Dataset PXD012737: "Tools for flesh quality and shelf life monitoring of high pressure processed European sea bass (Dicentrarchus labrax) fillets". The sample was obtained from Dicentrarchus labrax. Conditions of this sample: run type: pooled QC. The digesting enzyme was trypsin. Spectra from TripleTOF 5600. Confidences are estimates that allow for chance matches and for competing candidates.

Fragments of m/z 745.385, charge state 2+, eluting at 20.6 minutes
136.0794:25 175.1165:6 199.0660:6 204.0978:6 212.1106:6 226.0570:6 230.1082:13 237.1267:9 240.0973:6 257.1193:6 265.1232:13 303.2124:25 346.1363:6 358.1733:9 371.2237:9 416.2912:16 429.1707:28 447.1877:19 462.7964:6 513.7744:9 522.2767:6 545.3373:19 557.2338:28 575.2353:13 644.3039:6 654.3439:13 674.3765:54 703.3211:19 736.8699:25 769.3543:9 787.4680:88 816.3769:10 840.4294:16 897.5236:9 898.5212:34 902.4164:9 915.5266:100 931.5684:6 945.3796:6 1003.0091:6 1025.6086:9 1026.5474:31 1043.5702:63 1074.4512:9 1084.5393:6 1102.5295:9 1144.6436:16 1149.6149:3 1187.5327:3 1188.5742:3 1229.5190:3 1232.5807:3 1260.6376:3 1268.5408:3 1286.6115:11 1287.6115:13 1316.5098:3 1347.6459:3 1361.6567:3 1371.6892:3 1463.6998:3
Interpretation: (pyro)-QAYTQQIEELKR
ID confidence: firm, 99%
Modified residues: cyclisation to pyroglutamate on the N-terminus
Calculated monoisotopic mass: 1488.7573 Da
Share of listed intensity explained: 66%
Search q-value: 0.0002
Measured neutral mass: 1488.755 Da
Peak identities: [(175.1165, "y1"), (303.2124, "y2"), (346.1363, "b3"), (371.2237, "ELK internal"), (416.2912, "y3"), (429.1707, "b4-H2O"), (447.1877, "b4"), (513.7744, "y8-NH3++"), (545.3373, "y4"), (557.2338, "b5-H2O"), (575.2353, "b5"), (654.3439, "y10++"), (674.3765, "y5"), (736.8699, "p-NH3++"), (787.4680, "y6"), (816.3769, "b7"), (897.5236, "y7-H2O"), (915.5266, "y7"), (1026.5474, "y8-NH3"), (1043.5702, "y8"), (1074.4512, "b9"), (1144.6436, "y9"), (1187.5327, "b10")]